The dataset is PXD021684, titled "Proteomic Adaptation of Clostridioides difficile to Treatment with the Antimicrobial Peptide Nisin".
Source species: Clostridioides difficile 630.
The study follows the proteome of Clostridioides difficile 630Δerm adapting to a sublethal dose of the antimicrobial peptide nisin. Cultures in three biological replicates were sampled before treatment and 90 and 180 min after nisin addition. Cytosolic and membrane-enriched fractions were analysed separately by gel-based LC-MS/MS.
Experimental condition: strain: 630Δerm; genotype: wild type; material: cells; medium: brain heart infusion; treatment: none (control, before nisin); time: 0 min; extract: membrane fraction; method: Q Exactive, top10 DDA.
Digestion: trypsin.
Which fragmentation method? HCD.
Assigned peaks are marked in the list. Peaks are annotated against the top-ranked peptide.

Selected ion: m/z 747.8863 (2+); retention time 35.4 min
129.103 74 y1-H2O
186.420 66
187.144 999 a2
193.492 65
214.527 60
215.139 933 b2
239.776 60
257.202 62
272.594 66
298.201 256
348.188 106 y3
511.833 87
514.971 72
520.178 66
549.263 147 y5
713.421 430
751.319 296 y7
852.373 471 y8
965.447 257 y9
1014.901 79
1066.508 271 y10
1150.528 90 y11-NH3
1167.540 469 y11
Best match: TLITTLTSDSNNSK (secure, 99%)
Mods: none
Explained intensity: 75%
Bonds covered: 8 of 13
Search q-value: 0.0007
Protein: Multidrug efflux pump (CD630_24070, Q181Y9)
Protein's organism: Clostridioides difficile
Residues the ladder does not order: T1-L2, S8-D9, S10-N11, N12-K14